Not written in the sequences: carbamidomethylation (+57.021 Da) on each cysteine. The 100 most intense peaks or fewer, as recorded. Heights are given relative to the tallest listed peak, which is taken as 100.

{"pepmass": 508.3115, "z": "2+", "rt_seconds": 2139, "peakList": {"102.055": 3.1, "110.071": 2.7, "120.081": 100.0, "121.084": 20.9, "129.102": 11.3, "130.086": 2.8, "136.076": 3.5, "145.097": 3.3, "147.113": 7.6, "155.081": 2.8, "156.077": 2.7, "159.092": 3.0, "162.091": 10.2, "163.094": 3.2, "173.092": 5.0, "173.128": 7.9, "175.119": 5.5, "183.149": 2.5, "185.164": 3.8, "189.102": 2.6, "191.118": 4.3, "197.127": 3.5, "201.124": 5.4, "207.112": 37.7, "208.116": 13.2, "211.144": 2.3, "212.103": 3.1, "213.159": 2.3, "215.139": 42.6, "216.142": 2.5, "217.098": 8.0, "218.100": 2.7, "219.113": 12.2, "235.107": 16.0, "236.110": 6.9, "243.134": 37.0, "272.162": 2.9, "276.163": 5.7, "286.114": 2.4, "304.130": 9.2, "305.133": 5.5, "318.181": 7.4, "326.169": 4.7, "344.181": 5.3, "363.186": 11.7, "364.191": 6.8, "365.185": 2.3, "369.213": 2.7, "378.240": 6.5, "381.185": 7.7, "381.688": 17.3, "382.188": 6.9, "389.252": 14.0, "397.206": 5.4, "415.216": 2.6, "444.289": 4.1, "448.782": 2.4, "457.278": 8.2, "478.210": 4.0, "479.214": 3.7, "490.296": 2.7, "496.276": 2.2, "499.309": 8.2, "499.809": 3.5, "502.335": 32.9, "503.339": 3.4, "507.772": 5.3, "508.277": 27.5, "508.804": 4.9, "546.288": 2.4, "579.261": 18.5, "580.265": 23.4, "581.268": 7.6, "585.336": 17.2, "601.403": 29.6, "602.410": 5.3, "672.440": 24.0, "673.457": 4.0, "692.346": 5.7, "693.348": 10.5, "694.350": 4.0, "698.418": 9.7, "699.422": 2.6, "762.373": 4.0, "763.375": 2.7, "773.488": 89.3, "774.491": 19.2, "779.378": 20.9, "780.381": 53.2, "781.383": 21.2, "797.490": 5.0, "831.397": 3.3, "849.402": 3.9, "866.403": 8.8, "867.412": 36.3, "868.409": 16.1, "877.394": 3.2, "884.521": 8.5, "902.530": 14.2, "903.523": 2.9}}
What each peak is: 102.055: Imm-E, 175.119: y1, 215.139: a2, 216.142: a2 13C, 243.134: b2, 272.162: TAV internal, 276.163: y2, 326.169: b3-H2O, 344.181: b3, 378.240: y7-H2O^2, 389.252: y3, 397.206: b4-H2O, 415.216: b4, 496.276: b5-H2O, 499.309: p-H2O^2, 499.809: p-H2O^2 13C, 502.335: y4, 503.339: y4 13C, 601.403: y5, 602.410: y5 13C, 672.440: y6, 773.488: y7, 774.491: y7 13C, 884.521: y8-H2O, 902.530: y8, 903.523: y8 13C
Proposed peptide: LETAVLLTR (confidence 99%)
PTMs: none | Error: +1.1 ppm | Explained intensity: 34% | Bond coverage: 8 of 8 | Precursor neutral mass: 1014.608 Da

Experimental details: Conditions of this sample: run type: standard; material: synthetic tryptic peptide pool. How were the spectra acquired? On Orbitrap Fusion ETD, using HCD. These are synthetic peptides, not a digest.